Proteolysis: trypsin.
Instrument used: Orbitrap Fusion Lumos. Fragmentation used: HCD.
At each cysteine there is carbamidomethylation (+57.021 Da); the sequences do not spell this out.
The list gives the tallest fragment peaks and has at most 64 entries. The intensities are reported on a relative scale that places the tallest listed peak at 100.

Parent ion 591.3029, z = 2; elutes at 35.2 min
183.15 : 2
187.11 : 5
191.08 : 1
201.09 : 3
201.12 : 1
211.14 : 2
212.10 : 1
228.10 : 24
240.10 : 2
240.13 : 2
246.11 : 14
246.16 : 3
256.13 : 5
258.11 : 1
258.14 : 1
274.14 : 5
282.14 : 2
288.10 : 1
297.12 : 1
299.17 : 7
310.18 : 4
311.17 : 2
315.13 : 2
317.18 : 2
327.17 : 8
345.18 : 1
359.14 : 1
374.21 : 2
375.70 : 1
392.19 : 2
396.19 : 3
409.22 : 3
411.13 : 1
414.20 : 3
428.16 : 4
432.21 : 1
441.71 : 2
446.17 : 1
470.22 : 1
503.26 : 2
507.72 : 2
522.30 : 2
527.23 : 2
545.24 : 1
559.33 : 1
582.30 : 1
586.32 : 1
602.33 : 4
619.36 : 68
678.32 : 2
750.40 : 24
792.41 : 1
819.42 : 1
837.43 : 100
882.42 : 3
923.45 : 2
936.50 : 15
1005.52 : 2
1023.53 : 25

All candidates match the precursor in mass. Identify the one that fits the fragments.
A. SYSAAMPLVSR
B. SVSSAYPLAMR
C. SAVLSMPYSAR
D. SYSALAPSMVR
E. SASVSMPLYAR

Which one? E, SASVSMPLYAR. Matched b and y ions per candidate: 0 for A, 5 for B, 3 for C, 0 for D and 13 for E.

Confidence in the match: very strong, 99%
Ions assigned: {"int. PL-CO": 183.15, "int. SV": 187.11, "int. PL": 211.14, "b3-H2O": 228.10, "int. ASV-H2O": 240.13, "b3": 246.11, "y2": 246.16, "int. SVS-H2O": 256.13, "int. ASV": 258.14, "int. SVS": 274.14, "y5++": 310.18, "a4": 317.18, "b4-H2O": 327.17, "b4": 345.18, "int. PLY": 374.21, "y6++": 375.70, "y3-NH3": 392.19, "y3": 409.22, "b5-H2O": 414.20, "b5": 432.21, "y9-H2O++": 503.26, "y4": 522.30, "b6-H2O": 545.24, "parent-H2O++": 582.30, "y5-NH3": 602.33, "y5": 619.36, "y6": 750.40, "y7-H2O": 819.42, "y7": 837.43, "y8": 936.50, "y9-H2O": 1005.52, "y9": 1023.53}